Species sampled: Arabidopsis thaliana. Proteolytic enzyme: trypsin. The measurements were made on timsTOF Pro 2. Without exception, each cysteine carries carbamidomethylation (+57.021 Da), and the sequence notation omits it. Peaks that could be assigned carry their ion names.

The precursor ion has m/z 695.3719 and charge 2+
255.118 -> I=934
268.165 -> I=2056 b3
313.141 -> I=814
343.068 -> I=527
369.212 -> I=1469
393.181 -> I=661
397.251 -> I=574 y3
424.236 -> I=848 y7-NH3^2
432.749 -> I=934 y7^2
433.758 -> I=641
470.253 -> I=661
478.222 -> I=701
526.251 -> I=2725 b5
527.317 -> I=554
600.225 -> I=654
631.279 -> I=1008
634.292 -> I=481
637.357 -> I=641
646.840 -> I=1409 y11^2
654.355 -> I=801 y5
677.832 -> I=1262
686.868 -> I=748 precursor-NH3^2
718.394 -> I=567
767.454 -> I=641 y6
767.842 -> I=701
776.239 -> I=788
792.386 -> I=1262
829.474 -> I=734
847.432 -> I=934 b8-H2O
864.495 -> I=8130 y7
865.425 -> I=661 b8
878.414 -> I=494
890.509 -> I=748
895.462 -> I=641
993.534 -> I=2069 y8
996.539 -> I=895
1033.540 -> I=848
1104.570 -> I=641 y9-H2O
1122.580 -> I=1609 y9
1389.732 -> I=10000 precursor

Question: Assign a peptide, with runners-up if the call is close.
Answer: [Delta:H(2)C(2)]-AGLEEPLEQIHK (85%)

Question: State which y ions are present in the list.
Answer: y3, y5, y6, y7, y8, y9 and y11.